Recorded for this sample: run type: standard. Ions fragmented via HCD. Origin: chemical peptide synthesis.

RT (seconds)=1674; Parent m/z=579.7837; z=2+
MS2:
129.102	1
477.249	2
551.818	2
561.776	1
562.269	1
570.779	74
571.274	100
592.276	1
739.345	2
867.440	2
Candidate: QYKFDIC(cam)GK 0.99
Elemental formula: C52H79N13O15S | Theoretical neutral mass: 1157.5539 Da | Mass error: -0.9 ppm | Matched intensity: 98% | Precursor neutral mass: 1157.553 Da
What each peak is: 477.25: y4; 592.28: y5; 739.35: y6; 867.44: y7; 129.10: y1-H2O; 570.78: prec-H2O 2+; 571.27: prec-NH3 2+